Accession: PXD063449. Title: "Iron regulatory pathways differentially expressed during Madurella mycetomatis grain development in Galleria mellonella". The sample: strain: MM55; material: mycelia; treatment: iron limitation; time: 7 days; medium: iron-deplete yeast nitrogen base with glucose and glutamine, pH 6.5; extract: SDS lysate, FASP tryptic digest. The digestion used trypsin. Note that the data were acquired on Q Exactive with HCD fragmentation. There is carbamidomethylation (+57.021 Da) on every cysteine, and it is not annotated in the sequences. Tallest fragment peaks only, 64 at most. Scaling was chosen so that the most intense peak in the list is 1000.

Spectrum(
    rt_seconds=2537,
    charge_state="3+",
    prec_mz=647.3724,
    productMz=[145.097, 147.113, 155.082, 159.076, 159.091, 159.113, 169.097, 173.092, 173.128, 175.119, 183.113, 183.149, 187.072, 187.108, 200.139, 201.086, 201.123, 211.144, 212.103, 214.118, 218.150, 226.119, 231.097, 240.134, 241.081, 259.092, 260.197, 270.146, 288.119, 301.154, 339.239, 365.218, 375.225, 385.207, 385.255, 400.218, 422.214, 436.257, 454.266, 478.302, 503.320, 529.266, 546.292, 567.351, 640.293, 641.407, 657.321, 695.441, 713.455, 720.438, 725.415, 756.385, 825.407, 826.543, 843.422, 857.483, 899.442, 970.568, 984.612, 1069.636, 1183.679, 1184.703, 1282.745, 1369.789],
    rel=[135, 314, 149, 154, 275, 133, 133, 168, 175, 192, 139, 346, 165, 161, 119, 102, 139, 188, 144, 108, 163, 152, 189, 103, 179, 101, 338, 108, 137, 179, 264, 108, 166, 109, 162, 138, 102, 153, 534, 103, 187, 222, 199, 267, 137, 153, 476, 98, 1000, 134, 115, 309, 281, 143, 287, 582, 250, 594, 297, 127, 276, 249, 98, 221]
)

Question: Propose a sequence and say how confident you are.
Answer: {"KAEEAQVSISALPLKDLK": "near certain, 99%"}

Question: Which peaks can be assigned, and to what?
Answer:
713.455 → y6
454.266 → int PLKD
657.321 → b6
260.197 → y2
147.113 → y1
756.385 → b7
984.612 → y9
843.422 → b8
825.407 → b8-H2O
567.351 → int PLKDL
339.239 → int PLK
529.266 → b5
503.320 → y4
375.225 → y3
826.543 → y7
183.113 → b2-NH3
640.293 → b6-NH3
200.139 → b2
422.214 → b8²⁺
695.441 → y6-H2O